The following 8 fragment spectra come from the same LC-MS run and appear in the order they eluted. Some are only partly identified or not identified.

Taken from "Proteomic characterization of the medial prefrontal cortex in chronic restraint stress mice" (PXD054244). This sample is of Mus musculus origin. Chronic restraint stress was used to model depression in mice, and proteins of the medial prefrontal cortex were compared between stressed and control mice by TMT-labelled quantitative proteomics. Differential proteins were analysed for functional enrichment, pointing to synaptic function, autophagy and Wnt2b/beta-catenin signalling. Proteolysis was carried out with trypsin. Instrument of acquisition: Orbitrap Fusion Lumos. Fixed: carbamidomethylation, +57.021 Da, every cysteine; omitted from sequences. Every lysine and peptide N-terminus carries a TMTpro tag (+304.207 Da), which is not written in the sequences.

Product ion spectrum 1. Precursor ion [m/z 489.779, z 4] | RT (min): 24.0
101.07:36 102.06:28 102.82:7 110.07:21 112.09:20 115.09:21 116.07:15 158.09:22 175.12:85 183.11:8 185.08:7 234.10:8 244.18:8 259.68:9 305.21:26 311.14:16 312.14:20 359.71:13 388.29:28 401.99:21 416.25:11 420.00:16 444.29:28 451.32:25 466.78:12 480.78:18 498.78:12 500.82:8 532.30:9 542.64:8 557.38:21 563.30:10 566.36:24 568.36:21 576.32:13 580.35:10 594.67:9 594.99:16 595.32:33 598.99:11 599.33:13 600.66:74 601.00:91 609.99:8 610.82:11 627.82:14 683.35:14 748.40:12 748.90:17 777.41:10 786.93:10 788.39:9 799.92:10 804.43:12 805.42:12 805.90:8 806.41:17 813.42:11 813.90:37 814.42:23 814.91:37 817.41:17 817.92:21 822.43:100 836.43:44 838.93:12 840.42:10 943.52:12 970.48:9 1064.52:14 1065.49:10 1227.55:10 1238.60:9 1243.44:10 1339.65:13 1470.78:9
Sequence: RIQEEMEKER (prob. 85%); or none of these (prob. 15%)
Protein match: Unconventional myosin-VI (Myo6, Q64331); Location: 928-937
Fragment ions: Q immonium at 101.07, E immonium at 102.06, R-NH3 immonium at 112.09, y1-NH3 at 158.09, y1 at 175.12, tag ion at 305.21, b5++ at 480.78, y5++ at 498.78, b2-NH3 at 557.38, y6++ at 563.30, b9+++ at 594.67, b7++ at 610.82, y7++ at 627.82, y9++ at 748.40, y9++ iso1 at 748.90, b5-NH3 at 943.52

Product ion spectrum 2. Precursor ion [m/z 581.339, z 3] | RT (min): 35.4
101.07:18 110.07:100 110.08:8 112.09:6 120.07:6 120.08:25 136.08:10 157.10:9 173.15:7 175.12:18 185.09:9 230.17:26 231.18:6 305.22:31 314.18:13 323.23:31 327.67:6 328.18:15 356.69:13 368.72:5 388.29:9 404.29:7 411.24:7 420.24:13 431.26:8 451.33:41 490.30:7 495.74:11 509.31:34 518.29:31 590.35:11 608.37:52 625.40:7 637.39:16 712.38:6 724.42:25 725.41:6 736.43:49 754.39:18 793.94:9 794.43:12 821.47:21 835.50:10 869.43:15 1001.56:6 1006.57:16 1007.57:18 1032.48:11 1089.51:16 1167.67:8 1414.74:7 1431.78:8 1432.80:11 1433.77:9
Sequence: no peptide assigned

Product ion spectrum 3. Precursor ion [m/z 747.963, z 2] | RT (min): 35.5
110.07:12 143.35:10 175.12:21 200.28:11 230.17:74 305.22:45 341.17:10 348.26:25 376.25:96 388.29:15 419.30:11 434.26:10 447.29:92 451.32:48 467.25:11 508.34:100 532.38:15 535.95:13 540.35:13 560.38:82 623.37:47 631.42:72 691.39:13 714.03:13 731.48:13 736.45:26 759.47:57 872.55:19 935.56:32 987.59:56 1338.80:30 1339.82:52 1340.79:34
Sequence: GAGVAVLDGK (prob. 70%); or none of these (prob. 30%)
Fragment ions: tag ion at 305.22, y1 at 451.32, y2 at 508.34, y3 at 623.37, a6 at 731.48, y4 at 736.45, b6 at 759.47, b7 at 872.55, b8 at 987.59

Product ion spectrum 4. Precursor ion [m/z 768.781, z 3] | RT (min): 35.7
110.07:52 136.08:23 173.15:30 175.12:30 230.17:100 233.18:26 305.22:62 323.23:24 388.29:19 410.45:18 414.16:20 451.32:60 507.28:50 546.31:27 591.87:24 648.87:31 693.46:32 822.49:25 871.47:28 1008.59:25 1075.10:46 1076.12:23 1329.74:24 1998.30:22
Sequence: SDLKEDSVEELK (prob. 85%); or none of these (prob. 15%)
Protein match: RNA polymerase II-associated protein 3 (Rpap3, Q9D706); Location: 644-655
Fragment ions: tag ion at 305.22, y1 at 451.32, b2 at 507.28, b6++ at 648.87, y3 at 693.46, y4 at 822.49, y6 at 1008.59

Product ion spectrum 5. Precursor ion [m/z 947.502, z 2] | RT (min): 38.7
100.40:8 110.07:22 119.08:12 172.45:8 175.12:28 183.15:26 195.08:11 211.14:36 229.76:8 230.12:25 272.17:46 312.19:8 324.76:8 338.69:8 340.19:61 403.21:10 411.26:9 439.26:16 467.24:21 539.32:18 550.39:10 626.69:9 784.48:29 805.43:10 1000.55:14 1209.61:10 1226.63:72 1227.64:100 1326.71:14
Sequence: no peptide assigned

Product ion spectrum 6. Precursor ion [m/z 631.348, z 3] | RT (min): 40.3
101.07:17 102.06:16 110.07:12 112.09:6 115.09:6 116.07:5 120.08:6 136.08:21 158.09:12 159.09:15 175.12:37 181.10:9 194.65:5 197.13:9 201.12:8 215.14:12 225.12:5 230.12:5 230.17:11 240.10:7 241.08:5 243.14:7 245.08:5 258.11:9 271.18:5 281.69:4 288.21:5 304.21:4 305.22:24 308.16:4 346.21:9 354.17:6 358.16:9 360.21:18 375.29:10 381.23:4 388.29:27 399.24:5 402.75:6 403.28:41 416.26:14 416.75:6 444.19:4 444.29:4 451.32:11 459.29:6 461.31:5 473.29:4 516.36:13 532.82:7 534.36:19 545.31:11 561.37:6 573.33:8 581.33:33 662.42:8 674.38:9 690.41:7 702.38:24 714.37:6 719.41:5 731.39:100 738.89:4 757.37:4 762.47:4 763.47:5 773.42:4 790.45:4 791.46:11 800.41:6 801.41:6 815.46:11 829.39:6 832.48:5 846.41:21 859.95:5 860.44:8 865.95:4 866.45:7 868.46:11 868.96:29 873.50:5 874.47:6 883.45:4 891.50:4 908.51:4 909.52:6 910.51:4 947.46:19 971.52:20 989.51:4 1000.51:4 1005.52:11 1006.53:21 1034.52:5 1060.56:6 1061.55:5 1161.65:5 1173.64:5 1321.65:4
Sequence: unknown

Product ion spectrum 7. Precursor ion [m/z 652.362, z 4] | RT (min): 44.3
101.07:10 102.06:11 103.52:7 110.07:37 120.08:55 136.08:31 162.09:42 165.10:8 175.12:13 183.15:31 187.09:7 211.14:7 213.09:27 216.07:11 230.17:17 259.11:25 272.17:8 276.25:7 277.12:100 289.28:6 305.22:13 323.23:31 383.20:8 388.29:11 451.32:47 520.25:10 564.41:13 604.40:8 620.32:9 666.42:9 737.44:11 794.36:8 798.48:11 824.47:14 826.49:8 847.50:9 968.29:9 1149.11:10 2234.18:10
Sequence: unassigned

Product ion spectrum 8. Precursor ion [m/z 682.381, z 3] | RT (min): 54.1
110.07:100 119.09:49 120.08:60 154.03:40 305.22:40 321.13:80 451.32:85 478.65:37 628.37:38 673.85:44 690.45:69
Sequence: no confident match